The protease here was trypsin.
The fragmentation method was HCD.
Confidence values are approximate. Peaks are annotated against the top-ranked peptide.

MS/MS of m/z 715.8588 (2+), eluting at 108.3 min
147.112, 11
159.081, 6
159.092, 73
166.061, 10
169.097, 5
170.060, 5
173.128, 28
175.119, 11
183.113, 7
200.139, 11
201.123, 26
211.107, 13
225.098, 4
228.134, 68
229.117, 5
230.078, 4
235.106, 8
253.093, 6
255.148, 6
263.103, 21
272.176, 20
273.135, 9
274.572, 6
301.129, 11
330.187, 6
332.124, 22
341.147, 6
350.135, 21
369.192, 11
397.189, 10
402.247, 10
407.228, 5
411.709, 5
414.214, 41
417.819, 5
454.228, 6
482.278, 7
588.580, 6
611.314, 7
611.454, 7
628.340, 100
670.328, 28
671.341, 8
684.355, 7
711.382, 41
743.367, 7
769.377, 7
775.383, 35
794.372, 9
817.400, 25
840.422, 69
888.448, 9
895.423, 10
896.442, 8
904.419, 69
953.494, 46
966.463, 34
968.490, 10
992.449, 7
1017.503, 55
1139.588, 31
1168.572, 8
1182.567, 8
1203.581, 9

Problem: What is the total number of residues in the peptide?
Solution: Peptide length = 11 residues.

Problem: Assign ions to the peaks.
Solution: [(175.119, "y1"), (402.247, "y3"), (628.340, "y5"), (775.383, "y6"), (904.419, "y7"), (1017.503, "y8"), (1203.581, "y9"), (228.134, "b2"), (414.214, "b3"), (611.314, "y5-NH3"), (711.382, "y6-CH4SO"), (840.422, "y7-CH4SO"), (1139.588, "y9-CH4SO"), (211.107, "b2-NH3"), (397.189, "b3-NH3"), (200.139, "a2"), (273.135, "internal NW-CO"), (301.129, "internal NW"), (341.147, "internal PEN"), (454.228, "internal PENI"), (159.092, "immonium W")]

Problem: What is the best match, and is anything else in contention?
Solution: INWLEM(+15.99)PENIR (firm, 99%)

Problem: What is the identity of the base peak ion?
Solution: The ion observed at m/z 628.340 is y5. It represents the last 5 residues (PENIR), charge 1+.

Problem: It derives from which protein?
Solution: ADP-L-glycero-D-manno-heptose-6-epimerase (hldD, A0A1Z3N4J7, Bdellovibrio bacteriovorus), residues 267 to 277.